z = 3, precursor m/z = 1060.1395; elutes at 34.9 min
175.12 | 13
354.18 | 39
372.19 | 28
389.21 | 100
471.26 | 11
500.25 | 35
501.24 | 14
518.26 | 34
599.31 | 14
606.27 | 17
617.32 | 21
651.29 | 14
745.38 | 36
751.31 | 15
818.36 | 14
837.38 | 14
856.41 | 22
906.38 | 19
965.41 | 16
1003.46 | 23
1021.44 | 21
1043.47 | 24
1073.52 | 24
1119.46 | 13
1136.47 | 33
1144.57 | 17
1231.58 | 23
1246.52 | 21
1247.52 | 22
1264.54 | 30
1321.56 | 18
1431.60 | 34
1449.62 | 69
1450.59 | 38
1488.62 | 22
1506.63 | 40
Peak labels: 372.19: y2-NH3+; 389.21: y2+; 500.25: y3-H2O+; 501.24: y3-NH3+; 518.26: y3+; 599.31: y4-H2O+; 606.27: int PWHGQ; 617.32: y4+; 651.29: b5+; 745.38: y6+; 818.36: b7-H2O+; 856.41: y7-NH3+; 965.41: b18-H2O++; 1003.46: b9-H2O+; 1021.44: b9+; 1073.52: y9+; 1119.46: b10-NH3+; 1136.47: b10+; 1144.57: y10+; 1231.58: y11+; 1246.52: b11-H2O+; 1247.52: b11-NH3+; 1264.54: b11+; 1321.56: b12+; 1431.60: b13-H2O+; 1449.62: b13+; 1488.62: b14-H2O+; 1506.63: b14+
Best hit: ETPWHGQGQDQGQGPSQESAAEQGAVEK[GG]Q (confidence 0.99)
Mods: a diglycine remnant of ubiquitin on K28
Elemental formula: C130H196N42O52
Precursor mass error: -0.5 ppm
Share of listed intensity explained: 82%
Cleavages seen: 14 of 28
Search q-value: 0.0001
Species: Mus musculus
Order not shown by the fragments: E1-H5, G6-Q9, P15-E18, A21-Q23, G24-A25, K28-Q29

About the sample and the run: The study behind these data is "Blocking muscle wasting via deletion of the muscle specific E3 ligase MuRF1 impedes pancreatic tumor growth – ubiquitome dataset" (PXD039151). Taxon: Mus musculus. Conditions of this sample: material: tibialis anterior muscle (pooled); extract: diGly (K-ε-GG) ubiquitin remnant peptide enrichment. The proteins had been digested by trypsin. Instrument = Orbitrap Fusion Lumos; fragmentation = HCD.